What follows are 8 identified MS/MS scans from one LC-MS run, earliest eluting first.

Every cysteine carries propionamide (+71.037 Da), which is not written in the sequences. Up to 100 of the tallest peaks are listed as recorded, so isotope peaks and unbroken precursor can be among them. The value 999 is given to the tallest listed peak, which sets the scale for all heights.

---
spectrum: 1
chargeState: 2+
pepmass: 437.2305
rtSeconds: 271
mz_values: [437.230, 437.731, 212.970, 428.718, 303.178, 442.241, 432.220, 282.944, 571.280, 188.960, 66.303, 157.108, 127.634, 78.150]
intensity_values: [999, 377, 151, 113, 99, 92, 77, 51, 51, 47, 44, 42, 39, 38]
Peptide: RVADEQR
Confidence: 0.90
Share of listed intensity explained: 83%
Protein: N-acetylglucosamine-6-phosphate deacetylase (AMDHD2, A7MBC0)
Location: 50-56
Stretches of unproven order: R1-D4, Q6-R7
Matched peaks:
303.178  y2
432.220  y3
442.241  b4
571.280  b5
157.108  y1-H2O
428.718  precursor-NH3(2+)
437.230  precursor(2+)
437.731  precursor(2+) M+1

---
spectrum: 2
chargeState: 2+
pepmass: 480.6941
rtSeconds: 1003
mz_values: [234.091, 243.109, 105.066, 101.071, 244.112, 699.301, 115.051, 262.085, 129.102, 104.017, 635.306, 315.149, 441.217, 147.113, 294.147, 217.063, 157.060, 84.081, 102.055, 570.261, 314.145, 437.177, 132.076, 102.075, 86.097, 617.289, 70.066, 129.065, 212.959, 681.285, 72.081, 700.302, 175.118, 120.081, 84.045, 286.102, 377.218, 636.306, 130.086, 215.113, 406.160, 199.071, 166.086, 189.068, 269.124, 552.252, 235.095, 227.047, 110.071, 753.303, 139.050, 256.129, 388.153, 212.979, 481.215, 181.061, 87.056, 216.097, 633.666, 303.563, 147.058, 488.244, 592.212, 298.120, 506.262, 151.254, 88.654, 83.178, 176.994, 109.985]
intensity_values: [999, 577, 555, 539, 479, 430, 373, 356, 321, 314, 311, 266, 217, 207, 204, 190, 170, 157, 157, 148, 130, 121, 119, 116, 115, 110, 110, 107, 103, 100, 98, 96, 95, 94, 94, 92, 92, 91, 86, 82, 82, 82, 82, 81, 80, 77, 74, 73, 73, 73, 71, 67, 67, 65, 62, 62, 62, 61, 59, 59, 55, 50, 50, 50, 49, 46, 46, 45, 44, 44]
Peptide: SCEEFM[+15.9949]K
Confidence: 0.99
Share of listed intensity explained: 42%
Protein: Calbindin (CALB1, P04467)
Location: 99-105
Stretches of unproven order: none
Matched peaks:
147.113  y1
294.147  y2
441.217  y3
570.261  y4
699.301  y5
437.177  y6(2+)
262.085  b2
129.102  y1-H2O
130.086  y1-NH3
377.218  y3-CH4SO
506.262  y4-CH4SO
552.252  y4-H2O
635.306  y5-CH4SO
681.285  y5-H2O
234.091  a2
388.153  int(EEF-H2O)
406.160  int(EEF)
84.045  imm. E-H2O
84.081  imm. K-NH3
102.055  imm. E
120.081  imm. F
235.095  a2 M+1
636.306  y5-CH4SO M+1
700.302  y5 M+1

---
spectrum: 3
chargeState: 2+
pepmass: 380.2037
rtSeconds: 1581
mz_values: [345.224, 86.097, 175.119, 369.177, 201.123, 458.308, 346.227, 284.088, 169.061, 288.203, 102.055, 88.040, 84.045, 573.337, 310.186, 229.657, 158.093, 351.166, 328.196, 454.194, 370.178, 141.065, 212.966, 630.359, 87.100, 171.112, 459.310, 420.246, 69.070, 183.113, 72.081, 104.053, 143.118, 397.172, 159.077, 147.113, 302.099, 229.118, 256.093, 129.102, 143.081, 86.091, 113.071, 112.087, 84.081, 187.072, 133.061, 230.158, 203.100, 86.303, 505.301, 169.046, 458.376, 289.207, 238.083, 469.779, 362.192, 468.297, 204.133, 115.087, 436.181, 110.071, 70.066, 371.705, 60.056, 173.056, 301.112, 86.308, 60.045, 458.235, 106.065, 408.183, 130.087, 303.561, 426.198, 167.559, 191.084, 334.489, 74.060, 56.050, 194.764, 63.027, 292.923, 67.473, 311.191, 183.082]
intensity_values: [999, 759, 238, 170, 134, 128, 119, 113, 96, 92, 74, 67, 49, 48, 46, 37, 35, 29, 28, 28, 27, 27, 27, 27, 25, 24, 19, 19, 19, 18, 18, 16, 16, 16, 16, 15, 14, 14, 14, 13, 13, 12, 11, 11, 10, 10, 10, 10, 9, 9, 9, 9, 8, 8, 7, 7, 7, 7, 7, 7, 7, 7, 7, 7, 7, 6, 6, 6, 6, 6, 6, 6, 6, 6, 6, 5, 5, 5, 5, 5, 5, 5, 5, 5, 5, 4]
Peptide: EGDIGIR
Confidence: 0.99
Share of listed intensity explained: 81%
Protein: medium-chain acyl-CoA ligase (ACSM3, F1MES1)
Location: 422-428
Stretches of unproven order: none
Matched peaks:
175.119  y1
288.203  y2
345.224  y3
458.308  y4
229.657  y4(2+)
573.337  y5
630.359  y6
187.072  b2
302.099  b3
158.093  y1-NH3
328.196  y3-NH3
169.061  b2-H2O
284.088  b3-H2O
397.172  b4-H2O
454.194  b5-H2O
102.055  a1
159.077  a2
143.118  int(IG-CO)
171.112  int(IG)
173.056  int(GD)
201.123  int(DI-CO)
229.118  int(DI)
84.045  imm. E-H2O
86.097  imm. L/I
88.040  imm. D
112.087  imm. R-NH3
87.100  imm. L/I M+1
230.158  y4(2+) M+1
289.207  y2 M+1
346.227  y3 M+1
459.310  y4 M+1

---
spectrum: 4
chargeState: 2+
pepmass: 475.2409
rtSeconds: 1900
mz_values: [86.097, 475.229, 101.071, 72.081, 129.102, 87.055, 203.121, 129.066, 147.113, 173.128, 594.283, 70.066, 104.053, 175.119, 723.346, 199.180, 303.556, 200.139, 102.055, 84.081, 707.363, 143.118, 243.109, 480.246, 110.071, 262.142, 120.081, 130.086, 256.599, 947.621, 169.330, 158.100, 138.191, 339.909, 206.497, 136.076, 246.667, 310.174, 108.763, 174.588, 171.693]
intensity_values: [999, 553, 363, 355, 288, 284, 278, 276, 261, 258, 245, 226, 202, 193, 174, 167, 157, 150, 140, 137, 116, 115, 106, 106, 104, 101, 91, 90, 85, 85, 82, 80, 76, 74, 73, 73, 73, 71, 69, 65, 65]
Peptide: GANINAFDK
Confidence: 0.99
Share of listed intensity explained: 45%
Stretches of unproven order: G1-A2, A6-F7
Matched peaks:
147.113  y1
262.142  y2
480.246  y4
594.283  y5
129.066  b2
243.109  b3
129.102  y1-H2O
130.086  y1-NH3
101.071  a2
84.081  imm. K-NH3
86.097  imm. L/I
87.055  imm. N
120.081  imm. F

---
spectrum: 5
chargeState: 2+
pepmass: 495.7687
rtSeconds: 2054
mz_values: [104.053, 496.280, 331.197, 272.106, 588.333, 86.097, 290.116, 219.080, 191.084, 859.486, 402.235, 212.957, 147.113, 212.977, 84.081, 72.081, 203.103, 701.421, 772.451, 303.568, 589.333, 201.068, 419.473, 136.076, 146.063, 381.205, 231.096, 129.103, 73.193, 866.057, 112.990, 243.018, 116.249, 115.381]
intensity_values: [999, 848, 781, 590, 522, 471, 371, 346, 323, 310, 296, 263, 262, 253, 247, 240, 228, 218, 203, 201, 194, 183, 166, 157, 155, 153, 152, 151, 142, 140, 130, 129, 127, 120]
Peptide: M[+15.9949]AASGLIPSK
Confidence: 0.90
Share of listed intensity explained: 51%
Protein: Hmm113031 (A0A2V6)
Location: 1-10
Stretches of unproven order: M1-A2, S4-I7, P8-S9
Matched peaks:
147.113  y1
331.197  y3
701.421  y7
772.451  y8
219.080  b2
290.116  b3
129.103  y1-H2O
201.068  b2-H2O
272.106  b3-H2O
191.084  a2
84.081  imm. K-NH3
86.097  imm. L/I
104.053  imm. M

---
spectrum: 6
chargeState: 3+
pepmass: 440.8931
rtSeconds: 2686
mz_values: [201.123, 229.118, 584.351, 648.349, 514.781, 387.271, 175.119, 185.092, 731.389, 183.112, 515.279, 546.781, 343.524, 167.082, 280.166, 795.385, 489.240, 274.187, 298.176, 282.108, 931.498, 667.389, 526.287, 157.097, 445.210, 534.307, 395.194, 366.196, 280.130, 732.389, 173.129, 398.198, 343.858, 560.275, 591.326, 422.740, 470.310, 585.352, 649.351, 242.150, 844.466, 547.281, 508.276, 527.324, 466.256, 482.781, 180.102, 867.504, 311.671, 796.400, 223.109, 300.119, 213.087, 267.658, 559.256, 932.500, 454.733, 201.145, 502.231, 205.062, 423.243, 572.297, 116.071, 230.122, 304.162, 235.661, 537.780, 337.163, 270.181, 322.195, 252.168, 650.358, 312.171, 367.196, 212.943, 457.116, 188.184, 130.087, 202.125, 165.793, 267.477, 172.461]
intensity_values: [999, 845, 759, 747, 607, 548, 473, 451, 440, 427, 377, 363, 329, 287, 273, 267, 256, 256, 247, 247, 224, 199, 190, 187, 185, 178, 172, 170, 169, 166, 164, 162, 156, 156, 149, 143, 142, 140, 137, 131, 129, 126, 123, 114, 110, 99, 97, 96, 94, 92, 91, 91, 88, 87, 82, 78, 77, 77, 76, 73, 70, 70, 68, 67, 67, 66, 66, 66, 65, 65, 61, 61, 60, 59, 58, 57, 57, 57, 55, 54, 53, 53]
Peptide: IDPSIM[+15.9949]GGM[+15.9949]IVR
Confidence: 0.99
Share of listed intensity explained: 74%
Protein: ATP synthase peripheral stalk subunit OSCP, mitochondrial (ATP5PO, P13621)
Location: 177-188
Stretches of unproven order: I1-D2, P3-S4
Matched peaks:
175.119  y1
274.187  y2
387.271  y3
534.307  y4
267.658  y4(2+)
591.326  y5
648.349  y6
795.385  y7
398.198  y7(2+)
454.733  y8(2+)
546.781  y10(2+)
229.118  b2
526.287  b5
470.310  y4-CH4SO
584.351  y6-CH4SO
731.389  y7-CH4SO
366.196  y7-CH4SO(2+)
844.466  y8-CH4SO
422.740  y8-CH4SO(2+)
931.498  y9-CH4SO
514.781  y10-CH4SO(2+)
537.780  y10-H2O(2+)
395.194  b4-H2O
508.276  b5-H2O
201.123  a2
298.176  a3
157.097  int(PS-CO)
167.082  int(PS-H2O)
185.092  int(PS)
205.062  int(M[+15.9949]G)
213.087  int(DP)
282.108  int(DPS-H2O)
300.119  int(DPS)
445.210  int(PSIM[+15.9949])
502.231  int(PSIM[+15.9949]G)
559.256  int(PSIM[+15.9949]GG)
202.125  a2 M+1
230.122  b2 M+1
423.243  y8-CH4SO(2+) M+1
515.279  y10-CH4SO(2+) M+1
547.281  y10(2+) M+1
585.352  y6-CH4SO M+1
649.351  y6 M+1
650.358  y6 M+2
732.389  y7-CH4SO M+1
932.500  y9-CH4SO M+1

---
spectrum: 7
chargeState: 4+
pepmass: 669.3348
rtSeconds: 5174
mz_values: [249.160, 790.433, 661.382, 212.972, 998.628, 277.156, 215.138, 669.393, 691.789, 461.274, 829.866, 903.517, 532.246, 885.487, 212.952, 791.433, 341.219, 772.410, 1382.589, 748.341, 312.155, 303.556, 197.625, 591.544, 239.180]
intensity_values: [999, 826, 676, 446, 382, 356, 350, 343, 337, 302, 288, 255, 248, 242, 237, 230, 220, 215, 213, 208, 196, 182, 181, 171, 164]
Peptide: YITGTDM[+15.9949]LDM[+15.9949]KLEDILESINSIK
Confidence: 0.90
Share of listed intensity explained: 44%
Protein: Transmembrane emp24 domain-containing protein 5 (TMED5, Q2KJ84)
Location: 139-161
Stretches of unproven order: Y1-I2, T3-D14, E17-I19, N20-K23
Matched peaks:
461.274  y4
790.433  y7
903.517  y8
277.156  b2
829.866  b14(2+)
249.160  a2
215.138  int(IT)
791.433  y7 M+1

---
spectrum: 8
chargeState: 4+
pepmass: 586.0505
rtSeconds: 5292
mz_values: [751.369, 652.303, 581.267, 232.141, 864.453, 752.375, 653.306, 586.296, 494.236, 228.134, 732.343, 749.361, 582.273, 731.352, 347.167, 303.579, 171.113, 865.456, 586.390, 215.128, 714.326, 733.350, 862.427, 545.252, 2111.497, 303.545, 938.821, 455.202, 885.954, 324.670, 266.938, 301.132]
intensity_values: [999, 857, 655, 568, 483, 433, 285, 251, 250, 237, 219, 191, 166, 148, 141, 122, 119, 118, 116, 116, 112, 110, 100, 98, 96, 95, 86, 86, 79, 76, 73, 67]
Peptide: LNWATYLASTENIIVASFDGR
Confidence: 0.90
Share of listed intensity explained: 76%
Protein: Dipeptidyl peptidase 4 (DPP4, P81425)
Location: 560-580
Stretches of unproven order: L1-N2, W3-Y6, L7-I13, G20-R21
Matched peaks:
232.141  y2
347.167  y3
494.236  y4
581.267  y5
652.303  y6
751.369  y7
864.453  y8
228.134  b2
749.361  b6
731.352  b6-H2O
171.113  int(VA)
301.132  int(NW)
582.273  y5 M+1
653.306  y6 M+1
752.375  y7 M+1
865.456  y8 M+1

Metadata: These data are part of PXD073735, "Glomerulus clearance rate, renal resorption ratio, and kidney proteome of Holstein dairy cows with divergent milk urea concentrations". Organism(s): Bos taurus. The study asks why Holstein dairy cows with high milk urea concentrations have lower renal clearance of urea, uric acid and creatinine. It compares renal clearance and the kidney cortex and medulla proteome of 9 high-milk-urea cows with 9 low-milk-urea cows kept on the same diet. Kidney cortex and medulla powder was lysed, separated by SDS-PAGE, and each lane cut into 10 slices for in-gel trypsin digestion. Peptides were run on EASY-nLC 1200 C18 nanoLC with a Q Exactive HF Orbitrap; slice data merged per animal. Conditions of this sample: strain: German Holstein; material: kidney cortex and medulla; medium: total mixed ration, 15% crude protein. Proteolysis was carried out with trypsin. Instrument = Q Exactive HF.